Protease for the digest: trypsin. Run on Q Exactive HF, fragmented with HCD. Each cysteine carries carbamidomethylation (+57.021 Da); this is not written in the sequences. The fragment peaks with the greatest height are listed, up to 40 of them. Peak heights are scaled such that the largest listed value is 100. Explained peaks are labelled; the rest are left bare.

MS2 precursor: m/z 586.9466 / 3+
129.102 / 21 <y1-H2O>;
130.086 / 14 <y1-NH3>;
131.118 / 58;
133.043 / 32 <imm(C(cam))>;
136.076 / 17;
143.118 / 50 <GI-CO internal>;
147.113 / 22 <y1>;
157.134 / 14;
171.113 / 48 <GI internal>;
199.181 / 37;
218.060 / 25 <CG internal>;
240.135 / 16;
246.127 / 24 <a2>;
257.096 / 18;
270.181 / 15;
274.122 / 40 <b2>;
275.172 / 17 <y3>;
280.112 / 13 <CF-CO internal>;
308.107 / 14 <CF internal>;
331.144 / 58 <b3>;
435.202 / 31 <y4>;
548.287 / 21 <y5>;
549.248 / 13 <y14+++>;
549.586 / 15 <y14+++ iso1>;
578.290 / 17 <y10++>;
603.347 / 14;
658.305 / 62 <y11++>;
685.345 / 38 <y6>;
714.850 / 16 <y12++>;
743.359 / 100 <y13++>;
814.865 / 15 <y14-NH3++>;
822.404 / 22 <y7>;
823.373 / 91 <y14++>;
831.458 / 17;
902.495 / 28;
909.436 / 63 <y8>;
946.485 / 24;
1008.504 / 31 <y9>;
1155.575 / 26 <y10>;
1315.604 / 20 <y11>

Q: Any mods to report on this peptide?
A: The answer is no.

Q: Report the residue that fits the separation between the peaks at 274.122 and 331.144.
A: The gap comes to 57.022. The residue that fits is glycine (G), residue mass 57.021.

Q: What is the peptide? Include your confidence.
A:
#1 ICGICFVSHHLCGAK (confidence 99%)